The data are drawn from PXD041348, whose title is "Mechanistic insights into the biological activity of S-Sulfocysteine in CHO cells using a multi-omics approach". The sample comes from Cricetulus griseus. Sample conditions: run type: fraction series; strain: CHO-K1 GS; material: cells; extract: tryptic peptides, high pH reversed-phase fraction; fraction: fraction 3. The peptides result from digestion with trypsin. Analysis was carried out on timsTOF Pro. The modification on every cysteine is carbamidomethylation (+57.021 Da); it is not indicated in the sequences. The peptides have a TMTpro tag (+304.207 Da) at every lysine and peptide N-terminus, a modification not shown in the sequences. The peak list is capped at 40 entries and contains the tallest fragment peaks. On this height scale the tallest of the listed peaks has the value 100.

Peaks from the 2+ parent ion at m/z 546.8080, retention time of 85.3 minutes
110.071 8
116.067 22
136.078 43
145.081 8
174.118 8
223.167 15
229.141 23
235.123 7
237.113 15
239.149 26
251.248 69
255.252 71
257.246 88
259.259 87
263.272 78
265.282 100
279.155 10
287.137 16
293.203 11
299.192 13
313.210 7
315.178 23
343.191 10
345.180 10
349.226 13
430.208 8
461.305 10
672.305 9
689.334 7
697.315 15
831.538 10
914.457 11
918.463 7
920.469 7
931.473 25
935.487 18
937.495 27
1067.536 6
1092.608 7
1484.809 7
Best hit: VGVN[Ammonia-loss]GFGR
Probability correct: 35%
Runners-up: none of these (65%)
Observed mass: 1091.601 Da
Peaks accounted for: y7 at 689.33 | b2 at 461.31 | y7-NH3 at 672.31 | p at 1092.61